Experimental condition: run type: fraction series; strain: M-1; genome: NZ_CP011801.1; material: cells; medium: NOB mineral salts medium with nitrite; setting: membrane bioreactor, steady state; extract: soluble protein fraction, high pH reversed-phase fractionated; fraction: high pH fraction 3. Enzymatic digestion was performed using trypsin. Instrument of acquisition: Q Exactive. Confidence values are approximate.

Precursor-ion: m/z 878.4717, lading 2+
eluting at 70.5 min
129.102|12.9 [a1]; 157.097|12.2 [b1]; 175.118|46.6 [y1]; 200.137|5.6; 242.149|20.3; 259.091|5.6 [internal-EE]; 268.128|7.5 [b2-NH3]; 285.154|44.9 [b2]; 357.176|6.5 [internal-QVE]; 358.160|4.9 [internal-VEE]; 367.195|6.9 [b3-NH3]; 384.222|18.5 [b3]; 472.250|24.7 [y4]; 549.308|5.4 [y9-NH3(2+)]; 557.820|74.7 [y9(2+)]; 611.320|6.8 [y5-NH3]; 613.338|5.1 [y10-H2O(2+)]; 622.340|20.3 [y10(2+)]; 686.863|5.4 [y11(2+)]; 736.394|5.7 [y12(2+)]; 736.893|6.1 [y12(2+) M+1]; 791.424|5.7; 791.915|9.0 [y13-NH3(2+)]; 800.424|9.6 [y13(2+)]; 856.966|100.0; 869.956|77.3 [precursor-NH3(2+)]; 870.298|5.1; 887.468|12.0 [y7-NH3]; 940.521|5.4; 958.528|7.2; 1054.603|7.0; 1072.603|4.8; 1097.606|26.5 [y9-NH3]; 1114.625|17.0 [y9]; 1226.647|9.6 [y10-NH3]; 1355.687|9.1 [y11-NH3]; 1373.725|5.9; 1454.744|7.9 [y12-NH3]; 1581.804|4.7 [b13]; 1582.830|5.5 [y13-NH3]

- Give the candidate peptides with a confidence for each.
  [Carbamyl]-IQVEEPIYIRPAER
Match confidence: 85%

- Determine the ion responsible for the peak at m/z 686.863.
  That's y11(2+) at m/z 686.863, in other words the last 11 residues (EEPIYIRPAER), charge 2+.

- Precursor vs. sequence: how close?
  With a calculated m/z of 878.4730, the error comes to -1.5 ppm.